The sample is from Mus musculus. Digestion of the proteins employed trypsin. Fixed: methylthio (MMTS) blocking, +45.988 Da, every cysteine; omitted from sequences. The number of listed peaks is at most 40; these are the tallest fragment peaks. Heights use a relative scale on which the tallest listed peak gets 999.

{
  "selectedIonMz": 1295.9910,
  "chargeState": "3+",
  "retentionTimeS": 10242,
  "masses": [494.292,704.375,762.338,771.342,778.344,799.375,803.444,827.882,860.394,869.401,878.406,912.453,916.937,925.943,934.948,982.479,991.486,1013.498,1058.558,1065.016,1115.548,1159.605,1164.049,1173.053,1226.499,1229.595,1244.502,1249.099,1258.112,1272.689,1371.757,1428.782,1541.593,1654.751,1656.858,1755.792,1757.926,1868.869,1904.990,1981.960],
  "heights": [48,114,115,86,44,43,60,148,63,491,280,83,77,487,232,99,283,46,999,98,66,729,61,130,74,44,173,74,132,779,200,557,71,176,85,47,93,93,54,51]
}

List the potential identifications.
EEHPWVDYTSPSLITLLFTDLGVLTPSAVSDELIK
Reliability: 0.99

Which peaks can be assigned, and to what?
1058.558 = y10, 1272.689 = y12, 1159.605 = y11, 1428.782 = y14, 869.401 = b15-H2O++, 925.943 = b16-H2O++, 991.486 = b17++, 878.406 = b15++, 934.948 = b16++, 1371.757 = y13, 1654.751 = b14, 1244.502 = b10, 827.882 = b14++, 1258.112 = b22++, 1173.053 = b20++, 762.338 = b13-H2O++, 704.375 = y6, 982.479 = b17-H2O++, 1065.016 = b18++, 1868.869 = b16, 1757.926 = y17, 771.342 = b13++, 1656.858 = y16, 1226.499 = b10-H2O, 1249.099 = b22-H2O++, 1115.548 = b19++, 1164.049 = b20-H2O++, 803.444 = y7, 1904.990 = y18, 1981.960 = b17, 1755.792 = b15, 1229.595 = b21++, 778.344 = b6

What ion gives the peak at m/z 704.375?
The signal at m/z 704.375 is annotated y6: the last 6 residues (SDELIK), charge 1+.

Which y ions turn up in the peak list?
y6, y7, y10, y11, y12, y13, y14, y16, y17 and y18.

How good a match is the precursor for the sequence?
m/z (calc) = 1296.0065; error = -11.9 ppm.

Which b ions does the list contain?
b6, b10, b13, b14, b15, b16, b17, b18, b19, b20, b21 and b22.